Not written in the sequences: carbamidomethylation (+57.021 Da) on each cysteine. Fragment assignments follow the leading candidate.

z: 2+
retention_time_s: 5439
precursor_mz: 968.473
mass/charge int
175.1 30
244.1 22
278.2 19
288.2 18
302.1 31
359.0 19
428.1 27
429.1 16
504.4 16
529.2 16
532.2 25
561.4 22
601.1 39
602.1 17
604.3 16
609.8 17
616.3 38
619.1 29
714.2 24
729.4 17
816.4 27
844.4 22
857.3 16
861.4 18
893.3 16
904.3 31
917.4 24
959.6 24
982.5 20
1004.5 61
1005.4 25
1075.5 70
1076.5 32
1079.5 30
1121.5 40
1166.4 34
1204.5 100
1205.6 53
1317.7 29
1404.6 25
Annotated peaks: 175.1 [y1] | 288.2 [y2] | 529.2 [y4] | 616.3 [y5] | 729.4 [y6] | 816.4 [y7] | 917.4 [y8] | 1004.5 [y9] | 1075.5 [y10] | 1204.5 [y11] | 1317.7 [y12] | 1404.6 [y13] | 302.1 [b2] | 532.2 [b4] | 619.1 [b5] | 861.4 [b7] | 601.1 [b5-H2O] | 714.2 [b6-H2O] | 959.6 [precursor-H2O 2+] | 1005.4 [y9 M+1] | 1076.5 [y10 M+1] | 1205.6 [y11 M+1]
Top candidate: [Acetyl]-MQDDSIEASTSISQLLR
Posterior probability: 99%
Modifications: acetylation on the N-terminus | Molecular formula: C79H134N22O32S | Calculated mass: 1934.9255 Da | Explained intensity: 65% | Bond coverage: 13 of 16 | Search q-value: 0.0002 | Protein's organism: Homo sapiens | Observed mass: 1934.931 Da | Order taken from the database: M1-Q2, Q14-L15

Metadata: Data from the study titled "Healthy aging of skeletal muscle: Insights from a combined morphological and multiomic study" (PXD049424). Biological source: Homo sapiens. Experimental condition: material: skeletal muscle biopsy; clinical group: healthy (no neuromuscular disorder); extract: whole tissue protein lysate, tryptic digest. Proteins were subjected to digestion with trypsin. Data were collected with HCD fragmentation on Orbitrap Fusion Lumos. Expect fragment mass errors of up to 0.5 m/z.